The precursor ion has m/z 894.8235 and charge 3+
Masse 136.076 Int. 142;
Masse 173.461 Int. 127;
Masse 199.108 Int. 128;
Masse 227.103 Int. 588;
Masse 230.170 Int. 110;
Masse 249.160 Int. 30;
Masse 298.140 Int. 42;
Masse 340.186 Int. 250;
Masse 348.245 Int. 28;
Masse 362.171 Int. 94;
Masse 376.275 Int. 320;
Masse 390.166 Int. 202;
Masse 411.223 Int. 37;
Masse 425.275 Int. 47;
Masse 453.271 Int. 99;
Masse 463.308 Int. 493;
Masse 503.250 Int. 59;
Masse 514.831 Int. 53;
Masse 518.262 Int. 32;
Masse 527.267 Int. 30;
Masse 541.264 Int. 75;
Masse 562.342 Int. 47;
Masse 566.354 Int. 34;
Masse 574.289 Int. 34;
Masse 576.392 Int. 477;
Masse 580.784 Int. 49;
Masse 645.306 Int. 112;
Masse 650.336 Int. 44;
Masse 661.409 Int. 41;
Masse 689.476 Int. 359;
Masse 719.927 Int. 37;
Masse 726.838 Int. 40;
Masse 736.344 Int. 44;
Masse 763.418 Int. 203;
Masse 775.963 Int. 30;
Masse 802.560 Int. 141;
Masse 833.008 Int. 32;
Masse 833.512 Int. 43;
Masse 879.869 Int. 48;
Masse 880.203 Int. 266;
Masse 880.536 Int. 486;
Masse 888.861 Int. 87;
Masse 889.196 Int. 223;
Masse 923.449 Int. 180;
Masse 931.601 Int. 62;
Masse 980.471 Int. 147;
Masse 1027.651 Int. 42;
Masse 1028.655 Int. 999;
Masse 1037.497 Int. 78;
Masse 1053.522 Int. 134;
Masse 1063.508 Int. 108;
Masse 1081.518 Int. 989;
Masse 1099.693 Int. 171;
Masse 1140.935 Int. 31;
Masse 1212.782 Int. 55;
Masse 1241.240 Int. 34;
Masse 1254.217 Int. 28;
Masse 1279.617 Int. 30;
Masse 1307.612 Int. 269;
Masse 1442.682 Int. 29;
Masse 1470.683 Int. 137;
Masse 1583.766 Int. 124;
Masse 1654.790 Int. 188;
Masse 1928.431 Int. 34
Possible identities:
- (tmt)-TW(diox)TLC(cam)GTPEYLAPEIILSK(tmt) (85%)
Modified residues: a TMT 6/10/11-plex tag on the N-terminus, dioxidation on W2, carbamidomethylation on C5 and a TMT 6/10/11-plex tag on K19
Chemical formula: C117[13C]8H198N24[15N]2O36S
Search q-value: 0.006
Precursor neutral mass: 2681.449 Da
Order not shown by the fragments: T1-T3, P8-E9
Ion assignments: 136.076 imm. Y; 199.108 int(TP); 227.103 int(PE); 230.170 intact tag; 298.140 int(APE); 340.186 int(PEI); 376.275 y1; 390.166 int(PEY); 411.223 int(LAPE); 453.271 int(PEII); 463.308 y2; 503.250 int(PEYL); 514.831 y7 2+; 566.354 int(PEIIL); 574.289 int(PEYLA); 576.392 y3; 650.336 b3; 689.476 y4; 763.418 b4; 802.560 y5; 923.449 b5; 931.601 y6; 980.471 b6; 1028.655 y7; 1053.522 a7; 1063.508 b7-H2O; 1081.518 b7; 1099.693 y8; 1212.782 y9; 1279.617 a9; 1307.612 b9; 1442.682 a10; 1470.683 b10; 1583.766 b11; 1654.790 b12

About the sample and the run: The material is from Homo sapiens. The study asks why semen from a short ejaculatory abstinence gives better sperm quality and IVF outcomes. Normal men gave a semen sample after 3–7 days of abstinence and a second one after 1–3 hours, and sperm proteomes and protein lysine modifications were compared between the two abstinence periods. The sample: material: sperm from semen; clinical group: normal. Protease for the digest: trypsin. The measurements used Orbitrap Fusion as the mass spectrometer and HCD for fragmentation.